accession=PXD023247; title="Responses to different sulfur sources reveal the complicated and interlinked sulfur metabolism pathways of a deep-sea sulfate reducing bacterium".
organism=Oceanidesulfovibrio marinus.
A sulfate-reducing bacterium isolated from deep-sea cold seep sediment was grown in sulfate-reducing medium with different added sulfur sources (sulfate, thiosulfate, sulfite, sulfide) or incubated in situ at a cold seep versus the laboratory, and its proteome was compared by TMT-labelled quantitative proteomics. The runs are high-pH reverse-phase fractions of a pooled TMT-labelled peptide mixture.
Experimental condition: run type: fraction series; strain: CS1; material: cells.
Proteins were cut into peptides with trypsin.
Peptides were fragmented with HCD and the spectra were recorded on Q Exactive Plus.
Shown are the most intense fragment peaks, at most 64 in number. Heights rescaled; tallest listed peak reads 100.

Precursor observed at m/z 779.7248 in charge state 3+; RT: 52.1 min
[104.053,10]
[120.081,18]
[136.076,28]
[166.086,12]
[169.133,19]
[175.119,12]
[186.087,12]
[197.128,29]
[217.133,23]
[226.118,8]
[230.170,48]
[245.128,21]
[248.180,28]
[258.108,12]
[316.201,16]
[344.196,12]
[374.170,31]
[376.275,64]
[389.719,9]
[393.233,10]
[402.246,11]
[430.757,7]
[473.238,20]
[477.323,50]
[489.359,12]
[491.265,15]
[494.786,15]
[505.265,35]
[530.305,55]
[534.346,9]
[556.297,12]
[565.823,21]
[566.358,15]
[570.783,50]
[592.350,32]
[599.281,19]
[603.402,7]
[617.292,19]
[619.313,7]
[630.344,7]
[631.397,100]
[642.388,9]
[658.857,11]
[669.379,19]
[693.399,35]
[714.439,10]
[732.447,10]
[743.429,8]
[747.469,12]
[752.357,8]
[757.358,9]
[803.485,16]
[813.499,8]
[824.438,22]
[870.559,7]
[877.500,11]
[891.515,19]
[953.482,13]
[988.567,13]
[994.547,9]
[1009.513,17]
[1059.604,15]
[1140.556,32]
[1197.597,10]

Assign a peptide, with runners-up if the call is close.
LRVGFESGYMPFEMTDTK(+229.16)
ID confidence: near certain, 99%
Competing matches: -

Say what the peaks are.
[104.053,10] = imm. M
[120.081,18] = imm. F
[136.076,28] = imm. Y
[166.086,12] = ?
[169.133,19] = ?
[175.119,12] = ?
[186.087,12] = ?
[197.128,29] = ?
[217.133,23] = ?
[226.118,8] = ?
[230.170,48] = cleaved tag
[245.128,21] = ?
[248.180,28] = ?
[258.108,12] = ?
[316.201,16] = ?
[344.196,12] = ?
[374.170,31] = PFE internal
[376.275,64] = y(1)
[389.719,9] = ?
[393.233,10] = ?
[402.246,11] = ?
[430.757,7] = ?
[473.238,20] = ?
[477.323,50] = y(2)
[489.359,12] = ?
[491.265,15] = ?
[494.786,15] = ?
[505.265,35] = b(9)(2+)
[530.305,55] = ?
[534.346,9] = ?
[556.297,12] = ?
[565.823,21] = ?
[566.358,15] = ?
[570.783,50] = b(10)(2+)
[592.350,32] = y(3)
[599.281,19] = ?
[603.402,7] = ?
[617.292,19] = ?
[619.313,7] = b(11)(2+)
[630.344,7] = ?
[631.397,100] = ?
[642.388,9] = ?
[658.857,11] = ?
[669.379,19] = ?
[693.399,35] = y(4)
[714.439,10] = ?
[732.447,10] = ?
[743.429,8] = ?
[747.469,12] = ?
[752.357,8] = ?
[757.358,9] = b(13)(2+)
[803.485,16] = ?
[813.499,8] = ?
[824.438,22] = y(5)
[870.559,7] = ?
[877.500,11] = ?
[891.515,19] = ?
[953.482,13] = y(6)
[988.567,13] = ?
[994.547,9] = ?
[1009.513,17] = b(9)
[1059.604,15] = ?
[1140.556,32] = b(10)
[1197.597,10] = y(8)

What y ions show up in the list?
y1, y2, y3, y4, y5, y6 and y8.

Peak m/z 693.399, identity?
The ion y(4) accounts for m/z 693.399: the last 4 residues (TDTK), charge 1+.